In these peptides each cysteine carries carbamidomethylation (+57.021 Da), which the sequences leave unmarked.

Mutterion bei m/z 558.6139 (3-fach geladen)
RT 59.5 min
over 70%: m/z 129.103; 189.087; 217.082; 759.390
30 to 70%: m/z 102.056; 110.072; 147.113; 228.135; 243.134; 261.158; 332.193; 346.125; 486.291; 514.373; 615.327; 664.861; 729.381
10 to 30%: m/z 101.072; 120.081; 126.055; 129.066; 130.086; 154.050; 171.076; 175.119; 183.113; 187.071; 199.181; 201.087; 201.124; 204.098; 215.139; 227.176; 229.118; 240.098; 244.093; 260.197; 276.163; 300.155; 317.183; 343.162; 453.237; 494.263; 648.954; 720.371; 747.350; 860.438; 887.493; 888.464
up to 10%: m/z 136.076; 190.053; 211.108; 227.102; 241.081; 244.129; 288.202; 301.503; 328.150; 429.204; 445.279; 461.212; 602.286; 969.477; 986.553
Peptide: SEEVN[Deamidated]GAVKPEVSAEK
P(correct): 0.85
Could also be: -
Mods: deamidation on N5; Elemental formula: C70H116N18O29; Calculated monoisotopic mass: 1672.8156 Da; Precursor error: +2.6 ppm; Explained intensity: 47%; Bond coverage: 7 of 15; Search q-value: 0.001; From protein: DNA (cytosine-5)-methyltransferase 1 (DNMT1, Q92072); Order taken from the database: S1-E2, N5-A7, P10-E15
Fragment ions: 147.113 -> y1 +K; 759.390 -> y7; 887.493 -> y8 +K; 986.553 -> y9 +V; 615.327 -> y12(2+) +N[Deamidated]GA; 664.861 -> y13(2+) +V; 729.381 -> y14(2+) +E; 217.082 -> b2 +SE; 346.125 -> b3 +E; 129.103 -> y1-18; 130.086 -> y1-17; 720.371 -> y14-18(2+); 189.087 -> a2; 228.135 -> internal GAV; 244.093 -> internal N[Deamidated]GA; 343.162 -> internal VN[Deamidated]GA; 102.056 -> Imm-E

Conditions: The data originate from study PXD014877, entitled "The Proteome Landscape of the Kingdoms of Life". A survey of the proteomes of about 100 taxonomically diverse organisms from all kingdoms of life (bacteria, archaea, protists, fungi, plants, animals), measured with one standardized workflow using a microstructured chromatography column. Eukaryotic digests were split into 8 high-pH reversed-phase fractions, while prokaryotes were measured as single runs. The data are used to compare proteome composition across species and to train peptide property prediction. The sample: organism: Gallus gallus; fraction: high-pH fraction 7. For digestion, trypsin was used. Acquisition: HCD on Q Exactive.